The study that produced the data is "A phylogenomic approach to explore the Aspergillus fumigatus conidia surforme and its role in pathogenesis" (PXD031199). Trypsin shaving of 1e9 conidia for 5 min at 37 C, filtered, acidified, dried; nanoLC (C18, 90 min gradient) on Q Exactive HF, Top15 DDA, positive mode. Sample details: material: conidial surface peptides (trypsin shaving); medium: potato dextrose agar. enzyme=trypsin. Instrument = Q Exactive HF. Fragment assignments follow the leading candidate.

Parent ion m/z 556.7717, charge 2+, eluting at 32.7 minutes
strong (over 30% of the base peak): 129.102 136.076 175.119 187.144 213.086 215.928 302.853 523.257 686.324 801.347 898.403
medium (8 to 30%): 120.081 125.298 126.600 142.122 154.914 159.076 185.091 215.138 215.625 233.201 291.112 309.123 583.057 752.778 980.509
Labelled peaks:
136.076	Y immonium
175.119	y1
185.091	int. PD-CO
187.144	a2
213.086	int. PD
215.138	b2
523.257	y5
686.324	y6
801.347	y7
898.403	y8
Possible sequences:
* ITPDYGYGAR [very strong, 99%]
Modified residues: none
Theoretical neutral mass: 1111.5298 Da
Matched intensity: 53%
Backbone bonds with an ion: 5 of 9
Cleavage: one end was not made by the enzyme